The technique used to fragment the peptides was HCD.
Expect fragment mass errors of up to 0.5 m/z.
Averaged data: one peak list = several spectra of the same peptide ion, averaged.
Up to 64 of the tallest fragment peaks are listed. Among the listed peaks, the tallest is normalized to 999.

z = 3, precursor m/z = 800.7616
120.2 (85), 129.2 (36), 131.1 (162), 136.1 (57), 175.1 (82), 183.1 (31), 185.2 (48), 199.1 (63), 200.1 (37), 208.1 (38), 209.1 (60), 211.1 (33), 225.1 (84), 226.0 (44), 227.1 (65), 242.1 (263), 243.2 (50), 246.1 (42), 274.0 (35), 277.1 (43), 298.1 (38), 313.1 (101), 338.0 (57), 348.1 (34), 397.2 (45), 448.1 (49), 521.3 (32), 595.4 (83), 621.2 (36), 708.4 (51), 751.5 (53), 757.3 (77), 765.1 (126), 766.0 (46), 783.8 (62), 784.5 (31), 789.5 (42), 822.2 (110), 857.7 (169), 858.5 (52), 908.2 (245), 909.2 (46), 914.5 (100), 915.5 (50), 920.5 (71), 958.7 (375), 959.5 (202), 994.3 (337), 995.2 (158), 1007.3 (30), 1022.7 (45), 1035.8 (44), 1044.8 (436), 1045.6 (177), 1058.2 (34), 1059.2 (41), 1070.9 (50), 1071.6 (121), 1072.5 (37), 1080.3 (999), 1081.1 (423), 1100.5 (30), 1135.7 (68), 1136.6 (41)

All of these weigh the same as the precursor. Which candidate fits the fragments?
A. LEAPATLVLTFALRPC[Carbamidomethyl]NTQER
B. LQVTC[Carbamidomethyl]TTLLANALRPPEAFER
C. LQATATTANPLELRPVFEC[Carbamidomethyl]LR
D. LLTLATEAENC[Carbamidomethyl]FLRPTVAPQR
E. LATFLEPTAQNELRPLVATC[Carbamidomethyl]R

C
Matching b and y ions: 6 for A, 4 for B, 15 for C, 2 for D and 4 for E.

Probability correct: 99%
Peak labels:
ion	m/z
y19²⁺	1080.3
y18²⁺	1044.8
y16²⁺	958.7
y17²⁺	994.3
b2	242.1
y15²⁺	908.2
y14²⁺	857.7
y12²⁺	765.1
y13²⁺	822.2
b3	313.1
imm. F	120.2
y9²⁺	595.4
y1	175.1
y7	920.5
y3	448.1
b4-NH3	397.2
b15²⁺	789.5